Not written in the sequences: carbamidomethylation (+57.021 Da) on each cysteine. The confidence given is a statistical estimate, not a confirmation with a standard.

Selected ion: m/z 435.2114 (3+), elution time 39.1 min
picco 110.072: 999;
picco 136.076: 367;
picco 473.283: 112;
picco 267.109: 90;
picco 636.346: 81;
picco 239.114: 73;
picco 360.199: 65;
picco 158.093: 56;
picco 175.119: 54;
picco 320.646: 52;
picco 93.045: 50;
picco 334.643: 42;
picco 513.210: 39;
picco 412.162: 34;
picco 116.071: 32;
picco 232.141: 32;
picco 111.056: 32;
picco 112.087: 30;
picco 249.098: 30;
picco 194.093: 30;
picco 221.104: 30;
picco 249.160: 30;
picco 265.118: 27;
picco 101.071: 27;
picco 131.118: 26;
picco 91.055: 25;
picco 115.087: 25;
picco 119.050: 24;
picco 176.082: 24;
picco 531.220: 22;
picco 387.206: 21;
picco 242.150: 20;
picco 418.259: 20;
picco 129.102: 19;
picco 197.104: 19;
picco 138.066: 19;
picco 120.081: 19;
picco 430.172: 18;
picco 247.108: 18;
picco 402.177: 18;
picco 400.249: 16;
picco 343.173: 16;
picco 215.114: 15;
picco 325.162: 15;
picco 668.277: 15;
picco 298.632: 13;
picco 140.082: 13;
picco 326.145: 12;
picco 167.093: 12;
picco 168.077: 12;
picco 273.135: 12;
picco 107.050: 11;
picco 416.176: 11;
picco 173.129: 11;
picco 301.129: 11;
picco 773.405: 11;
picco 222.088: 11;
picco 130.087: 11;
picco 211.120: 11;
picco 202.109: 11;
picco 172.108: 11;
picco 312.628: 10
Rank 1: HEYTHYLQGR
Estimated confidence: 0.99
Calculated mass: 1302.6105 Da; Precursor mass error: +1.4 ppm; Intensity explained: 78%; Bond coverage: 8 of 9; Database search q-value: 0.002; Residues the ladder does not order: H1-E2
Assignments: 101.071 (imm(Q)) | 110.072 (imm(H)) | 112.087 (imm(R-17)) | 136.076 (imm(Y)) | 158.093 (y(1)-17) | 175.119 (y(1)) | 215.114 (y(2)-17) | 232.141 (y(2)) | 239.114 (a(2)) | 242.150 (int. LQ) | 247.108 (int. YT-18) | 249.098 (b(2)-18) | 265.118 (int. YT) | 267.109 (b(2)) | 273.135 (int. HY-28) | 301.129 (int. HY) | 334.643 (b(5)(2+)) | 343.173 (y(3)-17) | 360.199 (y(3)) | 387.206 (y(6)(2+)) | 402.177 (a(3)) | 412.162 (b(3)-18) | 416.176 (b(6)(2+)) | 430.172 (b(3)) | 473.283 (y(4)) | 513.210 (b(4)-18) | 531.220 (b(4)) | 636.346 (y(5)) | 668.277 (b(5)) | 773.405 (y(6))

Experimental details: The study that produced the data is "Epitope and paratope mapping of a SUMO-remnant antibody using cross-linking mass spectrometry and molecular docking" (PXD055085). Conditions of this sample: material: purified SUMO-remnant antibody; dose: 1 µg antibody; extract: LysC digest. Fragmentation type: HCD.